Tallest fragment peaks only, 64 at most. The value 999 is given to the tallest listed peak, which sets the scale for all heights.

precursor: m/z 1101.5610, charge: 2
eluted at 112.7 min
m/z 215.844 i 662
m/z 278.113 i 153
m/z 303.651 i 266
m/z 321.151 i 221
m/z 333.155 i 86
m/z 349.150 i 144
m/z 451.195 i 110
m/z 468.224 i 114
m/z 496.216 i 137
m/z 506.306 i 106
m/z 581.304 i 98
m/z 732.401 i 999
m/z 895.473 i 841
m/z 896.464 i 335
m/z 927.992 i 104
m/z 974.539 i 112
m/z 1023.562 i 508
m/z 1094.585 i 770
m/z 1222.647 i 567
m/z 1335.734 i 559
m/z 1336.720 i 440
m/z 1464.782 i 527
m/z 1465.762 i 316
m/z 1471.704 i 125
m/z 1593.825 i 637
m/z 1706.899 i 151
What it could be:
1. YGGAFLEELQAKYPELFAR 99%
Formula: C104H152N24O29
Calculated monoisotopic mass: 2201.1157 Da
Error: -3.7 ppm
Bonds covered: 12 of 18
Peaks accounted for:
m/z 215.844 i 662 annotation ?
m/z 278.113 i 153 annotation b3
m/z 303.651 i 266 annotation ?
m/z 321.151 i 221 annotation ?
m/z 333.155 i 86 annotation internal GGAF
m/z 349.150 i 144 annotation b4
m/z 451.195 i 110 annotation ?
m/z 468.224 i 114 annotation a5
m/z 496.216 i 137 annotation b5
m/z 506.306 i 106 annotation y4
m/z 581.304 i 98 annotation ?
m/z 732.401 i 999 annotation y6
m/z 895.473 i 841 annotation y7
m/z 896.464 i 335 annotation ?
m/z 927.992 i 104 annotation ?
m/z 974.539 i 112 annotation ?
m/z 1023.562 i 508 annotation y8
m/z 1094.585 i 770 annotation y9
m/z 1222.647 i 567 annotation y10
m/z 1335.734 i 559 annotation y11
m/z 1336.720 i 440 annotation ?
m/z 1464.782 i 527 annotation y12
m/z 1465.762 i 316 annotation ?
m/z 1471.704 i 125 annotation ?
m/z 1593.825 i 637 annotation y13
m/z 1706.899 i 151 annotation y14

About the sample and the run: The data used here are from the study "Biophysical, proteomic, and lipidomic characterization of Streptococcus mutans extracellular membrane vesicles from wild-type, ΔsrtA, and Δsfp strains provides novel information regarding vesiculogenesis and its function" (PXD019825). The origin of the sample is Streptococcus mutans serotype C. Experimental condition: material: cytoplasmic membrane; medium: Terleckyj defined medium; genotype: srtA deletion. Cleavage enzyme: trypsin. Measured on Q Exactive HF.